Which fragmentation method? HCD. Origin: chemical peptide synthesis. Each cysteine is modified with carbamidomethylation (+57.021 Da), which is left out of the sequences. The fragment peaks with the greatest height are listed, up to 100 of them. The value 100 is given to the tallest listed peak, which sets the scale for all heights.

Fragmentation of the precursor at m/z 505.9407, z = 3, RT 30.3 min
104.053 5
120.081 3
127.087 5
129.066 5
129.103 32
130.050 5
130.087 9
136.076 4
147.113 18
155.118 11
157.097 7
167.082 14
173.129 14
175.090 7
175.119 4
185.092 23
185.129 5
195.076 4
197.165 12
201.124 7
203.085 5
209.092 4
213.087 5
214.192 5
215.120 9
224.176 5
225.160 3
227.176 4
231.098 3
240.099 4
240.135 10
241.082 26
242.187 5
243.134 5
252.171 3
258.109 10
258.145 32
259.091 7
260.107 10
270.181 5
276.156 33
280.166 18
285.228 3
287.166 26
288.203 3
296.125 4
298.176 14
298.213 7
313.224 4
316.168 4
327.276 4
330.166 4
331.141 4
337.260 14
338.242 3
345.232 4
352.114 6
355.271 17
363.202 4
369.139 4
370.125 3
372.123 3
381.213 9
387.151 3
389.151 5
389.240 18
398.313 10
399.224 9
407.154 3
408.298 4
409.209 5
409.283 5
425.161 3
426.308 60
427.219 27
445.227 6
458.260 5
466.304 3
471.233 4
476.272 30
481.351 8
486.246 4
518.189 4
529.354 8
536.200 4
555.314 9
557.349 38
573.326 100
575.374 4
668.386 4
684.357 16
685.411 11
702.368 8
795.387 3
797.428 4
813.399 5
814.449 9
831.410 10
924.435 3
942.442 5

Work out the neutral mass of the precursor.
Neutral mass = 3 × (m/z − 1.00728) = 1514.800 Da.

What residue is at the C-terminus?
Lysine, written K.

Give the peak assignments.
147.113 is y1 | 276.156 is y2 | 389.240 is y3 | 476.272 is y4 | 573.326 is y5 | 287.166 is y5^2+ | 702.368 is y6 | 831.410 is y7 | 242.187 is b2 | 355.271 is b3 | 426.308 is b4 | 557.349 is b5 | 685.411 is b6 | 814.449 is b7 | 129.103 is y1-H2O | 130.087 is y1-NH3 | 258.145 is y2-H2O | 458.260 is y4-H2O | 555.314 is y5-H2O | 684.357 is y6-H2O | 813.399 is y7-H2O | 942.442 is y8-NH3 | 471.233 is y8-H2O^2+ | 224.176 is b2-H2O | 225.160 is b2-NH3 | 337.260 is b3-H2O | 338.242 is b3-NH3 | 408.298 is b4-H2O | 409.283 is b4-NH3 | 668.386 is b6-NH3 | 797.428 is b7-NH3 | 214.192 is a2 | 327.276 is a3 | 398.313 is a4 | 529.354 is a5 | 157.097 is internal-PS-CO | 167.082 is internal-PS-H2O | 173.129 is internal-SI-CO | 175.090 is internal-AM-CO | 185.092 is internal-PS | 185.129 is internal-LA | 201.124 is internal-SI | 203.085 is internal-AM | 227.176 is internal-LL | 231.098 is internal-EE-CO | 240.099 is internal-QE-H2O | 241.082 is internal-EE-H2O | 243.134 is internal-IE | 258.109 is internal-QE | 259.091 is internal-EE | 260.107 is internal-MQ | 280.166 is internal-PSI-H2O | 298.176 is internal-PSI | 298.213 is internal-LLA | 316.168 is internal-LAM | 330.166 is internal-SIE | 331.141 is internal-AMQ | 369.139 is internal-QEE-H2O | 387.151 is internal-QEE | 389.151 is internal-MQE | 427.219 is internal-EPSI | 518.189 is internal-MQEE | 104.053 is imm M

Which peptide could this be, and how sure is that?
{"KLLAMQEEPSIEK": "99%"}

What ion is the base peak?
Ion: y5. m/z: 573.326. Corresponds to the last 5 residues (PSIEK), charge 1+.

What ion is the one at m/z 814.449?
Peak at m/z 814.449, assigned b7: the first 7 residues (KLLAMQE), charge 1+.

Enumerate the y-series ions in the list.
y1, y2, y3, y4, y5, y6 and y7.

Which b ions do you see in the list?
b2, b3, b4, b5, b6 and b7.